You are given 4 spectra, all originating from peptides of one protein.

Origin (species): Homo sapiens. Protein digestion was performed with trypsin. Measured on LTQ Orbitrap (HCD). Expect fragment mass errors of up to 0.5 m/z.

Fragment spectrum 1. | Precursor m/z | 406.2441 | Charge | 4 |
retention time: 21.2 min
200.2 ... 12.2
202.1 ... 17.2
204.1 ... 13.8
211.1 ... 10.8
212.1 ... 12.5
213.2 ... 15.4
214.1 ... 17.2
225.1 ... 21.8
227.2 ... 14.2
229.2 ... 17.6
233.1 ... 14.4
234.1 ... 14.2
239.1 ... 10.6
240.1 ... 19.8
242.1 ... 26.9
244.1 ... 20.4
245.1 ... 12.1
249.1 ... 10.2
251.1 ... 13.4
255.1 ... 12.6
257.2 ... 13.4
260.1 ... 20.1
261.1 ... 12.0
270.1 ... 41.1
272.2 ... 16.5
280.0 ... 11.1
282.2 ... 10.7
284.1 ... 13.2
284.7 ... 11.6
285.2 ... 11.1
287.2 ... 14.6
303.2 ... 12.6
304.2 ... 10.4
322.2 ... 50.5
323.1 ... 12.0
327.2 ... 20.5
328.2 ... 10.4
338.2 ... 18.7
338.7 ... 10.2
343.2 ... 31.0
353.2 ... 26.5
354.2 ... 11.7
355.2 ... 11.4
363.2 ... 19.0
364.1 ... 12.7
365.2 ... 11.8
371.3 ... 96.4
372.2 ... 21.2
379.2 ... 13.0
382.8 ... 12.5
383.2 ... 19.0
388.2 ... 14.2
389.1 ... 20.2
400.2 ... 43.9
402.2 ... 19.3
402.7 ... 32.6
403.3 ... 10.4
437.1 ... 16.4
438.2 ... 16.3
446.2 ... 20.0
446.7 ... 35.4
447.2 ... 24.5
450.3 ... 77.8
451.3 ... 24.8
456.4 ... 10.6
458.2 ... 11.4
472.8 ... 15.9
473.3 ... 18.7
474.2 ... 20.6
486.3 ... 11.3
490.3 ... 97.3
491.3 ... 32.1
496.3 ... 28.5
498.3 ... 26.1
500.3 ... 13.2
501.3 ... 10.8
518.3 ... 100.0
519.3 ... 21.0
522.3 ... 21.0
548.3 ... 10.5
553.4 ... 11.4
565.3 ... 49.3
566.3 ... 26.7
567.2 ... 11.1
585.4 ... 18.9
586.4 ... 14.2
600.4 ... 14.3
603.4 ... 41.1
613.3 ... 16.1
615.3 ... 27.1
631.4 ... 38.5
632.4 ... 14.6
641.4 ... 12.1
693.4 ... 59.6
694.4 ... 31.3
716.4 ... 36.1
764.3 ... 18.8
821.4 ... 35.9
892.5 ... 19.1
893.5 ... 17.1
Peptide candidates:
  RLTFLVAQKDFRK, probability 0.99
Peak annotations:
270.1 b2
303.2 y2
343.2 a3
371.3 b3
372.2 b3 13C
446.7 y7++
450.3 y3
451.3 y3 13C
496.3 y8++
500.3 b4-H2O
518.3 b4
519.3 b4 13C
548.3 y4-NH3
565.3 y4
613.3 b5-H2O
631.4 b5
632.4 b5 13C
693.4 y5
694.4 y5 13C
821.4 y6
892.5 y7

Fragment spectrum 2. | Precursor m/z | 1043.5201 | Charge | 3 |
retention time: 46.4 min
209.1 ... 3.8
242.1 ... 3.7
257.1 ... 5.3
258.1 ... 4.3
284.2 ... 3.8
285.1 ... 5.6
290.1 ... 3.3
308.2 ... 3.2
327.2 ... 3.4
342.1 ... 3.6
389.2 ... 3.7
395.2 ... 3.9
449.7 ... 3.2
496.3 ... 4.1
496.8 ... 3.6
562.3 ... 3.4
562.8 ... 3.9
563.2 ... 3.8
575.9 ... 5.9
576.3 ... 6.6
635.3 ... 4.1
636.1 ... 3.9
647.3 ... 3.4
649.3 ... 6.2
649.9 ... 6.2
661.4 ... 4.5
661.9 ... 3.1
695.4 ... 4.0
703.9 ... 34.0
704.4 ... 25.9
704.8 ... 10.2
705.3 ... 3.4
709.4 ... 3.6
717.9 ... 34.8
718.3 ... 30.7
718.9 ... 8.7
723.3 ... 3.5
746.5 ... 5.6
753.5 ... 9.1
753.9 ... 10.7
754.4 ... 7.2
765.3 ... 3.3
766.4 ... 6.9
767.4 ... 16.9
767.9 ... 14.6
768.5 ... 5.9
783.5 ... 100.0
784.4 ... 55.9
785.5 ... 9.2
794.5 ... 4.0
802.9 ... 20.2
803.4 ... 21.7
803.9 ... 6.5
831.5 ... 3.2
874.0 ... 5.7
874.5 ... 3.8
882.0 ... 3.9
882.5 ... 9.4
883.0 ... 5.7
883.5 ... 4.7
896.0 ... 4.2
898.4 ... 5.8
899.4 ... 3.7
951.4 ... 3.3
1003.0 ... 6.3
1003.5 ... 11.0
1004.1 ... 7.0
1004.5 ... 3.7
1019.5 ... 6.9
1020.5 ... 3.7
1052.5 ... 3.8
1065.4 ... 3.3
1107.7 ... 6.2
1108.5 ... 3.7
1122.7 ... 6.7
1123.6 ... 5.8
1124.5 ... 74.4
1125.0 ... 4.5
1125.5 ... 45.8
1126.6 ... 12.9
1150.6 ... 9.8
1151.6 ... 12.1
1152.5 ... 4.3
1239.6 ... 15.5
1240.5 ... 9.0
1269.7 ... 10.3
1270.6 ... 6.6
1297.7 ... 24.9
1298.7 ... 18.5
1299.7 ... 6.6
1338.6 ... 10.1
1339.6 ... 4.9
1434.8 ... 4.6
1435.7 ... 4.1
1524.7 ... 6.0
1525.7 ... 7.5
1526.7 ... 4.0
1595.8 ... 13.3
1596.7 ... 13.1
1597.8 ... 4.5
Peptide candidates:
  IGLAEEIRHMFHVAWVDPEDPYKGYR, probability 0.99
Peak annotations:
284.2 b3
395.2 y3
449.7 y7++
562.8 y9++
575.9 b10++
649.3 b11++
703.9 y17+++
717.9 b12++
766.4 y6-NH3
767.4 b13++
783.5 y6
784.4 y6 13C
802.9 b14++
882.5 b8
896.0 b15++
898.4 y7
899.4 y7 13C
1003.5 b17++
1019.5 b9
1020.5 b9 13C
1122.7 a10
1124.5 y9
1150.6 b10
1239.6 y10
1240.5 y10 13C
1269.7 a11
1297.7 b11
1298.7 b11 13C
1338.6 y11
1339.6 y11 13C
1434.8 b12
1435.7 b12 13C
1524.7 y12
1595.8 y13
1596.7 y13 13C

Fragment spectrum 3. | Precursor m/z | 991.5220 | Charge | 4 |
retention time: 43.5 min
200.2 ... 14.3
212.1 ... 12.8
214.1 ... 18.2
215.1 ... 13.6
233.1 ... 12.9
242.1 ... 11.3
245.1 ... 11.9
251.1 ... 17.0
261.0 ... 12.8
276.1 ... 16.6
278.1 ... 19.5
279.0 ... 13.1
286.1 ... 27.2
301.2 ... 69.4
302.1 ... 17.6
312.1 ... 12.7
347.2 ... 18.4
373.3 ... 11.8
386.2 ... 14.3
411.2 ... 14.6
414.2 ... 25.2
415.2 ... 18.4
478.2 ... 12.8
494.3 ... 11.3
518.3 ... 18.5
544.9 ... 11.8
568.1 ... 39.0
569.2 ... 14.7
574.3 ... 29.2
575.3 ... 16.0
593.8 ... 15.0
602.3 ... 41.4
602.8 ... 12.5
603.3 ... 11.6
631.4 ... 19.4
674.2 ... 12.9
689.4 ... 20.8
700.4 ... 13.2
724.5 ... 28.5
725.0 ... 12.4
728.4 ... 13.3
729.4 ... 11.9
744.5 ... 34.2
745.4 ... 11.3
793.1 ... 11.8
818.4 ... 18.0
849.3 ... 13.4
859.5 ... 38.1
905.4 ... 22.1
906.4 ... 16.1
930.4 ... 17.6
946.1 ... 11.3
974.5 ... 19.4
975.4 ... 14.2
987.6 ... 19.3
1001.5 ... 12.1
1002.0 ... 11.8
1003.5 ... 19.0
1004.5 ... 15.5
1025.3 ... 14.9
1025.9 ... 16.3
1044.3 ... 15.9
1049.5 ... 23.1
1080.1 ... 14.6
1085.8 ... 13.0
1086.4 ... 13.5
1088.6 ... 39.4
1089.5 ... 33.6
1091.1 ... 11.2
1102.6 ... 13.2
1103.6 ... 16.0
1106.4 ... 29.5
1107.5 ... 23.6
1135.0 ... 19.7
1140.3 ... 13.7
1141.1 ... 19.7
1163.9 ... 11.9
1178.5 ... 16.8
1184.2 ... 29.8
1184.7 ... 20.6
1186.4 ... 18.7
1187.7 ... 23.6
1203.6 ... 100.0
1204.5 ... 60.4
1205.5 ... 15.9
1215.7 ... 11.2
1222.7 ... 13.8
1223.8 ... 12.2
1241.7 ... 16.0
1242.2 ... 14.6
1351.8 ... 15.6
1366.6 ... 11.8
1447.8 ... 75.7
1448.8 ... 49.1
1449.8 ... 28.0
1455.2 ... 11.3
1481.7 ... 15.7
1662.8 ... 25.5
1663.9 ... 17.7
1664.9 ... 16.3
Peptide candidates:
  TAQIMFQAYGDKQGPLHGMLINTPYVTKDLLQSKR, probability 0.99
Peak annotations:
286.1 y2-NH3
301.2 b3
386.2 a4
414.2 b4
494.3 y8++
518.3 y4
544.9 y9++
631.4 y5
674.2 b6-H2O or y17+++
744.5 y6
745.4 y6 13C
859.5 y7
987.6 y8
1088.6 y9
1089.5 y9 13C
1187.7 y10
1241.7 y22++
1447.8 y12
1448.8 y12 13C
1455.2 y26++
1662.8 y14
1663.9 y14 13C

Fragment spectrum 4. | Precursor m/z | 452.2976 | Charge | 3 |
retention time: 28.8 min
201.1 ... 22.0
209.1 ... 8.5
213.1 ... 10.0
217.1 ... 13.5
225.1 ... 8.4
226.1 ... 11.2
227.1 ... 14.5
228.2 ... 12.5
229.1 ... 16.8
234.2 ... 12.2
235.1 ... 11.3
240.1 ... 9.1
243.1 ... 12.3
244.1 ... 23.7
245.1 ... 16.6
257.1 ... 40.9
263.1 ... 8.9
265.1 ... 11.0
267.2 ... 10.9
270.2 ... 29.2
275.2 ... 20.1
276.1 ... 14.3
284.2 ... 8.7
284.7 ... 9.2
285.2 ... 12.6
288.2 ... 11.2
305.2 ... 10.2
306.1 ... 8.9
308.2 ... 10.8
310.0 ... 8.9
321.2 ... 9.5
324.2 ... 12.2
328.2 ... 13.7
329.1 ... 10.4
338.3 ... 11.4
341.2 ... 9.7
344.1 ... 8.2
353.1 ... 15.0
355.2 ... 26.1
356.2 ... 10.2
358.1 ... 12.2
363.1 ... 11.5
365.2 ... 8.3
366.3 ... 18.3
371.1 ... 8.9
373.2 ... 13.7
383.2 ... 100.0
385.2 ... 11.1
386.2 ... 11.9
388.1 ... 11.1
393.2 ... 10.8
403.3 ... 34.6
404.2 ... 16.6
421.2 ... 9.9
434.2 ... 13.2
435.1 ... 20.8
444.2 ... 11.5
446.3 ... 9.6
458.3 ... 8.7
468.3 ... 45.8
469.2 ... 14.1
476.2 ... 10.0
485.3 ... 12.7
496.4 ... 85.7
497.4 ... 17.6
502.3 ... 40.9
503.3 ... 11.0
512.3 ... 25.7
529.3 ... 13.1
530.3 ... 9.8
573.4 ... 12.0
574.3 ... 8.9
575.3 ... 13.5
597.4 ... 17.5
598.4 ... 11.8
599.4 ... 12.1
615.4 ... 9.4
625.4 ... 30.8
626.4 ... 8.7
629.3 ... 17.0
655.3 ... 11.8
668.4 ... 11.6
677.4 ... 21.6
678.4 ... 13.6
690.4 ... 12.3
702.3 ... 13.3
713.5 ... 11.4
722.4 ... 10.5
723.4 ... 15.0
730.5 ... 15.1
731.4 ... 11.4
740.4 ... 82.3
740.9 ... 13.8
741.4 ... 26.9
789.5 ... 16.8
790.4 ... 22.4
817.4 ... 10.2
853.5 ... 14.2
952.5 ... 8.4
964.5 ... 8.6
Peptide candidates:
  RLLLEDLVKKK, probability 0.99
Peak annotations:
257.1 y2-H2O
270.2 b2
275.2 y2
308.2 y5++
365.2 b3-H2O
383.2 b3
385.2 y3-H2O
386.2 y3-NH3
403.3 y3
485.3 y4-NH3
496.4 b4
497.4 b4 13C
502.3 y4
503.3 y4 13C
615.4 y5
625.4 b5
626.4 b5 13C
730.5 y6
740.4 b6
853.5 b7
952.5 b8

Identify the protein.
Acetyl-CoA carboxylase 1 (ACACA, Q13085).